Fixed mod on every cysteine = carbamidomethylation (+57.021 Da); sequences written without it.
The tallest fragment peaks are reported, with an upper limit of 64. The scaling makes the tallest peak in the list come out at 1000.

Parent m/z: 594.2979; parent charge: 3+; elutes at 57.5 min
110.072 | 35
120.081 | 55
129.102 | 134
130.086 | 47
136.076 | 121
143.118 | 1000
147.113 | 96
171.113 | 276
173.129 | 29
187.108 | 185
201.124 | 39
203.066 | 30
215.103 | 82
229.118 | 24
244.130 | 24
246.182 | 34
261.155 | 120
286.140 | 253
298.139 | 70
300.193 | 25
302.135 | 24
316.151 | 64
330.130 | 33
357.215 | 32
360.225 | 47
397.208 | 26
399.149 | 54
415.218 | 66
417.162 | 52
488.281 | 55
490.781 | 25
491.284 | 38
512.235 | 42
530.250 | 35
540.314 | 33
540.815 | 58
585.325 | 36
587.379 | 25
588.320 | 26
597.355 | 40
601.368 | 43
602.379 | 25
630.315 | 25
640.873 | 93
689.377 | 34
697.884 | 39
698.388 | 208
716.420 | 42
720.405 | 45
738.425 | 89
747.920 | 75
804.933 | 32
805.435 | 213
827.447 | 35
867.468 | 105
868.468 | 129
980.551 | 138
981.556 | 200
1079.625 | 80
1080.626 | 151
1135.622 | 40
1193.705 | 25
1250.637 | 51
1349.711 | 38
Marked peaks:
y1	147.11
y2	246.18
y5	587.38
y6	716.42
y1-H2O	129.10
y1-NH3	130.09
y7-NH3	827.45
Imm-Y	136.08
Best candidate: MNAQLSEYQELLDVK
Reliability: high, 90%
Could also be: none
Modified residues: none | Intensity explained: 10%
Likely interfering peptide: GLDVDSLVIEHIQVNK [z=3] - b2 171.11, y2 261.16, b3 286.14, y3 360.23, y4 488.28, y5 601.37, y6 738.43, y7 867.47, y8 980.55, y9 1079.63

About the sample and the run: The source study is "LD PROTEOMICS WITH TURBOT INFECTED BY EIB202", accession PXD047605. The biological material was derived from Scophthalmus maximus. Sample details: material: liver lipid droplets; time: 48 hours post-injection; treatment: PBS injection (control). Peptides were produced with trypsin as the protease. Setup: Q Exactive HF, HCD.